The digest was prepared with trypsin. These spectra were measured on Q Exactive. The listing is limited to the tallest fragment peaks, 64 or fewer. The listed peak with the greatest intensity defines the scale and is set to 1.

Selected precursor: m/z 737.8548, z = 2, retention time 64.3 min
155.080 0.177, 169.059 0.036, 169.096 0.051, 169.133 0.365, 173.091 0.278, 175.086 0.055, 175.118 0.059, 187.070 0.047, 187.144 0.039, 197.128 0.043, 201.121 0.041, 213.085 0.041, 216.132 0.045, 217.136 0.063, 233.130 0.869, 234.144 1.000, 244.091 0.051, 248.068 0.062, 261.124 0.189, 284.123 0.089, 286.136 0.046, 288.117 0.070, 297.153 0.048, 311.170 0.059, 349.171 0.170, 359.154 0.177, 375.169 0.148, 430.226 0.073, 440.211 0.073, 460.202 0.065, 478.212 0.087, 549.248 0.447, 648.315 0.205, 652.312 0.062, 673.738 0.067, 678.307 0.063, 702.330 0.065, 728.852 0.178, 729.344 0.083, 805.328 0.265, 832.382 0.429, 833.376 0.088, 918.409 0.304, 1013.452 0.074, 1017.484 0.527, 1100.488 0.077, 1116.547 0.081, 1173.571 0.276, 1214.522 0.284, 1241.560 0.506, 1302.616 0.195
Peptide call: ATEGVVISPYSDSK with a sodium ion in place of a proton (+21.982 Da); the site is not settled (0.90)
Observed mass: 1473.695 Da
Fragment ions: 234.144 = y2+, 1017.484 = y9+, 1241.560 = b12+, 918.409 = y8+, 173.091 = b2+, 1173.571 = y11+, 805.328 = y7+, 1302.616 = y12+, 261.124 = PY internal, 728.852 = prec-H2O++, 155.080 = b2-H2O+, 359.154 = b4+, 284.123 = b3-H2O+, 729.344 = prec-NH3++, 1116.547 = y10+, 440.211 = b5-H2O+, 288.117 = TEG internal, 702.330 = y13++, 187.070 = EG internal, 286.136 = EGV internal, 216.132 = y2-H2O+, 201.121 = IS internal, 169.059 = EG-H2O internal